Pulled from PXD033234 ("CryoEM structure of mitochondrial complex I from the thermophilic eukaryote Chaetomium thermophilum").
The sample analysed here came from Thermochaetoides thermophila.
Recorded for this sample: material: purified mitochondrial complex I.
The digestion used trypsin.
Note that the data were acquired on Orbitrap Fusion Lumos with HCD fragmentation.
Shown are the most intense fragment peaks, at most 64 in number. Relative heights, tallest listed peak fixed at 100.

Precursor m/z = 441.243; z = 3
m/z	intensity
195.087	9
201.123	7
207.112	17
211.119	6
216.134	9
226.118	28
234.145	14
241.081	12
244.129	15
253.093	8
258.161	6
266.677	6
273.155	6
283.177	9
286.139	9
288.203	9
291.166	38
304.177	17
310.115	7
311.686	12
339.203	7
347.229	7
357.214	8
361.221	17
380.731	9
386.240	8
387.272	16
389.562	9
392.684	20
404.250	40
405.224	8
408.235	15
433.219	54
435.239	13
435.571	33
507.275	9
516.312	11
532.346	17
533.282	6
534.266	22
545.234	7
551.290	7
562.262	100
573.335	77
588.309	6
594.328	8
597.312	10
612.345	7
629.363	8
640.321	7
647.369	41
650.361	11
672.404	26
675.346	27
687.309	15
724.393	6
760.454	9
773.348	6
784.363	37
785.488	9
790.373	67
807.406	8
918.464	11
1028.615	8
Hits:
- RFEELDKIGSK	firm
PTMs: none | Formula: C58H96N16O19 | Monoisotopic mass: 1320.7038 Da | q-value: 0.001 | From protein: Uncharacterized protein (CTHT_0072170, G0SFU5) | Taxon: Chaetomium thermophilum | Observed mass: 1320.707 Da | Residues the ladder does not order: R1-F2
Annotation: {"y2-H2O+": 216.134, "y2+": 234.145, "int DK": 244.129, "y5-NH3++": 258.161, "y5++": 266.677, "y3-H2O+": 273.155, "y3+": 291.166, "b2+": 304.177, "int LDK": 357.214, "y7++": 380.731, "y4-H2O+": 386.240, "y4+": 404.250, "a3+": 405.224, "b3+": 433.219, "p-H2O+++": 435.239, "p-NH3+++": 435.571, "b8-H2O++": 507.275, "y5+": 532.346, "a4+": 534.266, "b4-NH3+": 545.234, "b4+": 562.262, "b10++": 588.309, "y6-H2O+": 629.363, "y6+": 647.369, "b5+": 675.346, "y7+": 760.454, "b6-NH3+": 773.348, "b6+": 790.373, "b7+": 918.464}
Another precursor seems to contribute: VGHDKLVGEVIR/3 at m/z 441.26, with y2+ 288.203, y3+ 387.272, y4+ 516.312, y5+ 573.335, b6+ 650.361, y6+ 672.404, y7+ 785.488, y9+ 1028.615